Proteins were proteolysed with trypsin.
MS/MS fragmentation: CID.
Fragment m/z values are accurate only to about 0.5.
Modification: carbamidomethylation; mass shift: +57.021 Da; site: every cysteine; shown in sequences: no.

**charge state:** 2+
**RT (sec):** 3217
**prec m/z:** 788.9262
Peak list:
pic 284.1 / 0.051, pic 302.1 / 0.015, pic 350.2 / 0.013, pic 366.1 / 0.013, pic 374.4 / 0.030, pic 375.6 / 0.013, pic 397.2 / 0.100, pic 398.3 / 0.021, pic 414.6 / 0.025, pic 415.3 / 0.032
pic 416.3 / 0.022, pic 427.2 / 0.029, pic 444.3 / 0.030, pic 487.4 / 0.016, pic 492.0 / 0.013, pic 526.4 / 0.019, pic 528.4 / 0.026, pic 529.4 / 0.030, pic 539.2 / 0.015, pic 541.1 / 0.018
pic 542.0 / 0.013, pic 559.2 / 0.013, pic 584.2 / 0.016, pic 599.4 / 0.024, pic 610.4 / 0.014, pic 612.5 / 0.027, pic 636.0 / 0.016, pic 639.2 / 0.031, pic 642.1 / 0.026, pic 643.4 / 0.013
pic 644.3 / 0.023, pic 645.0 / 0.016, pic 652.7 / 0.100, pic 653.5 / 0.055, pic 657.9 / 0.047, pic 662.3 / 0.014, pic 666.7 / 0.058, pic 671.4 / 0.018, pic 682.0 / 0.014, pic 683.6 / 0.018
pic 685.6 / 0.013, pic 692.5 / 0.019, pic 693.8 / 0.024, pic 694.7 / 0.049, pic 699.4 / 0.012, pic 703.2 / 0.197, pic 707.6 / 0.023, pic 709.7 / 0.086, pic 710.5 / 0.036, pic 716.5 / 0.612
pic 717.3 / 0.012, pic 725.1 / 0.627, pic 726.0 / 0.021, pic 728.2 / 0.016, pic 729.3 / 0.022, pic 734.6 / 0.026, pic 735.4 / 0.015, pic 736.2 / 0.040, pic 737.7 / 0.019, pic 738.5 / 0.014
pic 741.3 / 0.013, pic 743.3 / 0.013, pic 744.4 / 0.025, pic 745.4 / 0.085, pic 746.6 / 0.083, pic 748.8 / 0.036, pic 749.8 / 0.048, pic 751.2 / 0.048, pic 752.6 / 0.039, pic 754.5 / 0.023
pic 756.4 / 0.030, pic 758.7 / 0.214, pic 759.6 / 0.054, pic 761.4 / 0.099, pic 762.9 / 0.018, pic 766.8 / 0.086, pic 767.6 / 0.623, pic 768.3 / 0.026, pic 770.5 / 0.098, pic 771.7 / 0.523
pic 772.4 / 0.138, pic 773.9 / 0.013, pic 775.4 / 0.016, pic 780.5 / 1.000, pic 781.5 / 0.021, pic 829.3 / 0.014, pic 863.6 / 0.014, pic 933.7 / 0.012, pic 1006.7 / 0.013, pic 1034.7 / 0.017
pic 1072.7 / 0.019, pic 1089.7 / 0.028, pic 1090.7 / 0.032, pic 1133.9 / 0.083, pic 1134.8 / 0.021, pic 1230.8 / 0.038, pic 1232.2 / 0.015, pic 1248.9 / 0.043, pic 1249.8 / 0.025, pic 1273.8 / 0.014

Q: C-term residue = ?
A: K = lysine.

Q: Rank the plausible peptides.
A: [Carbamyl]-ERDVTYSAPLRVK, probability 85%

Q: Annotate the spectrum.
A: y12++ 703.2, y7 770.5, y10 1133.9, y11 1248.9, y11-H2O 1230.8, b3 444.3, b3-NH3 427.2, y5 612.5, y11 13C 1249.8, b5 644.3, y10 13C 1134.8

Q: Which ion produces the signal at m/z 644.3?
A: m/z: 644.3 | Ion: b5 | Description: the first 5 residues (ERDVT), charge 1+

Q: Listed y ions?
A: y5, y7, y10, y11 and y12.

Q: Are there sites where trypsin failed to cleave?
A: Yes: after R2 and R11 (2 in all).